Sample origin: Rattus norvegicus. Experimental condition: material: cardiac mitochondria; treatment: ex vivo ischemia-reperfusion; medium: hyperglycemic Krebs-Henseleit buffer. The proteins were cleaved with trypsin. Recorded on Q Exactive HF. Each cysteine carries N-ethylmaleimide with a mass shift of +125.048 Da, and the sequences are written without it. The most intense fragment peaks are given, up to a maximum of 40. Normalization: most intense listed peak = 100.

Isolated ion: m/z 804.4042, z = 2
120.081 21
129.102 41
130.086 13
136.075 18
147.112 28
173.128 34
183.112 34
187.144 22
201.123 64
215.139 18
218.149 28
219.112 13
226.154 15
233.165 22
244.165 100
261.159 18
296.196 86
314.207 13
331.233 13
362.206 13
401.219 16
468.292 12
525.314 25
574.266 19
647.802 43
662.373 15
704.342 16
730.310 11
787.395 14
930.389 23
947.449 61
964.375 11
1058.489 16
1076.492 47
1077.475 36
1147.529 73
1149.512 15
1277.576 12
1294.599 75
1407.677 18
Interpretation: VTIFAEGCHGHLAK, probability 99%
Monoisotopic mass: 1606.7926 Da | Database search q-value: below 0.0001 | Protein match: Electron transfer flavoprotein-ubiquinone oxidoreductase, mitochondrial (Etfdh, Q6UPE1) | Protein positions: 240-253 | Residues the ladder does not order: V1-T2, G7-C8
Peak assignments:
m/z 147.112: y(1) +K
m/z 218.149: y(2) +A
m/z 331.233: y(3) +L
m/z 468.292: y(4) +H
m/z 525.314: y(5) +G
m/z 662.373: y(6) +H
m/z 947.449: y(8) +GC
m/z 1076.492: y(9) +E
m/z 1147.529: y(10) +A
m/z 574.266: y(10)²⁺
m/z 1294.599: y(11) +F
m/z 647.802: y(11)²⁺
m/z 1407.677: y(12) +I
m/z 704.342: y(12)²⁺
m/z 201.123: b(2) +VT
m/z 314.207: b(3) +I
m/z 1277.576: b(11)
m/z 129.102: y(1)-H2O
m/z 130.086: y(1)-NH3
m/z 1058.489: y(9)-H2O
m/z 183.112: b(2)-H2O
m/z 296.196: b(3)-H2O
m/z 173.128: a(2)
m/z 187.144: int TI-CO
m/z 215.139: int TI
m/z 219.112: int FA
m/z 233.165: int IF-CO
m/z 261.159: int IF
m/z 362.206: int TIF
m/z 120.081: immonium F